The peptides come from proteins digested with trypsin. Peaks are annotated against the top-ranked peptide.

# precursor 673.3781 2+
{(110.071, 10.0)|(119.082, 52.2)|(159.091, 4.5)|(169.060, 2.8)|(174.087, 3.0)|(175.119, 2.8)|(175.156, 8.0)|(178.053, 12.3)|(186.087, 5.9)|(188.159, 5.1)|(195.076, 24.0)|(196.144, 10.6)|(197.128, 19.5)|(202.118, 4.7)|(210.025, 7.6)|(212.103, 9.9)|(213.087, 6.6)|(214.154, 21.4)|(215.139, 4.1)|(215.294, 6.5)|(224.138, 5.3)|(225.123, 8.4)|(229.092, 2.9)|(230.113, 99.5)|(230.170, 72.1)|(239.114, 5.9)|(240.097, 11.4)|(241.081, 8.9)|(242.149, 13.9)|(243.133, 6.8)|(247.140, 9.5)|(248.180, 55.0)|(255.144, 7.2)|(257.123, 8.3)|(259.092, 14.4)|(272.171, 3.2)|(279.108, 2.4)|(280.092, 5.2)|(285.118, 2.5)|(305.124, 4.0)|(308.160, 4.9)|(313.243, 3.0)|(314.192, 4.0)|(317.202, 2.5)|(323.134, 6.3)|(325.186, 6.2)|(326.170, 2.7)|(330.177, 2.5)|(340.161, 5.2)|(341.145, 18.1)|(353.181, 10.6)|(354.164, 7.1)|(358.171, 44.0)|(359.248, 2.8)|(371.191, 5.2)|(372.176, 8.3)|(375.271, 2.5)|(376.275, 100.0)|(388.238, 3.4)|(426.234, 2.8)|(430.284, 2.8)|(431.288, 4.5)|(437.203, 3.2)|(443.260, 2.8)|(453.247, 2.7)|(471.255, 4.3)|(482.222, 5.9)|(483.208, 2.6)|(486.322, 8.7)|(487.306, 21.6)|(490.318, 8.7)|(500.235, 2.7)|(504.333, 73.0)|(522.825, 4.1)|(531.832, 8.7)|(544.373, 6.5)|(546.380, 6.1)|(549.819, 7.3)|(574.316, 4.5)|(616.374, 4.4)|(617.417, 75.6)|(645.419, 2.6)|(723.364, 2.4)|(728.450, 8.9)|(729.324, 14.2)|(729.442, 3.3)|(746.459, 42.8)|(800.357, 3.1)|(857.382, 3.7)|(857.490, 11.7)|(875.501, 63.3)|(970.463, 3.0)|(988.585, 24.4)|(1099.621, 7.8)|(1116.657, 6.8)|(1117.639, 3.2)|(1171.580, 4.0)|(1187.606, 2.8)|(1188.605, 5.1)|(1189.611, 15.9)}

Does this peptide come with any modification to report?
Yes. To be listed: a TMT 6/10/11-plex tag on K9.

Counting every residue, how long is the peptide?
Its length is 9 residues.

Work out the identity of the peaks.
[(202.118, "a(2)+"), (212.103, "b(2)-H2O+"), (213.087, "b(2)-NH3+"), (214.154, "int QI-CO"), (215.139, "int IE-CO"), (225.123, "int IE-H2O"), (230.113, "b(2)+"), (230.170, "tag ion"), (241.081, "int EE-H2O"), (242.149, "int QI"), (243.133, "int IE"), (257.123, "int QQ"), (259.092, "int EE"), (330.177, "a(3)+"), (340.161, "b(3)-H2O+"), (341.145, "b(3)-NH3+"), (353.181, "int QIE-H2O"), (354.164, "int IEE-H2O"), (358.171, "b(3)+"), (359.248, "y(1)-NH3+"), (371.191, "int QIE"), (372.176, "int IEE"), (376.275, "y(1)+"), (443.260, "a(4)+"), (453.247, "b(4)-H2O+"), (471.255, "b(4)+"), (486.322, "y(2)-H2O+"), (487.306, "y(2)-NH3+"), (500.235, "int QIEE"), (504.333, "y(2)+"), (549.819, "y(7)-H2O++"), (617.417, "y(3)+"), (728.450, "y(4)-H2O+"), (746.459, "y(4)+"), (857.490, "y(5)-H2O+"), (875.501, "y(5)+"), (988.585, "y(6)+"), (1099.621, "y(7)-NH3+")]

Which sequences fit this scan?
TQQIEELQK(+229.16) (99%)

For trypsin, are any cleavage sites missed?
The peptide contains none.

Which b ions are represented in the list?
b2, b3 and b4.